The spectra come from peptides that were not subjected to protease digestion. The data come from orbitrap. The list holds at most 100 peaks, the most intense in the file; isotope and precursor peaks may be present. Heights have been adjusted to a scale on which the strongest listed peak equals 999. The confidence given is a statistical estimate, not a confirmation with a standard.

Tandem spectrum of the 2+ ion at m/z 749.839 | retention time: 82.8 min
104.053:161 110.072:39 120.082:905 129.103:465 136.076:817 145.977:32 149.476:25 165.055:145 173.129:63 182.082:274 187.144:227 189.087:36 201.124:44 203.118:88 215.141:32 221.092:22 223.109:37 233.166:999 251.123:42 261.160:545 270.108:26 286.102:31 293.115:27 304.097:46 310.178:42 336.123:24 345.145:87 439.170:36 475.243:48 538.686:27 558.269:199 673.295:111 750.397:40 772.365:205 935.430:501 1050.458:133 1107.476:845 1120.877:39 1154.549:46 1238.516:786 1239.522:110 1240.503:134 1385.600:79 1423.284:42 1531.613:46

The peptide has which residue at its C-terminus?
It is tyrosine (Y).

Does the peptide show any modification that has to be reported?
The answer is no.

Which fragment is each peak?
182.082 y1, 345.145 y2, 558.269 y4, 673.295 y5, 772.365 y6, 935.430 y7, 1050.458 y8, 1107.476 y9, 1238.516 y10, 1385.600 y11, 261.160 b2, 233.166 a2, 221.092 internal-GY, 304.097 internal-MGD, 104.053 imm. M, 120.082 imm. F, 136.076 imm. Y, 1239.522 y10 iso1

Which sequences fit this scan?
LFMGDYVDRGYY - very strong, 99%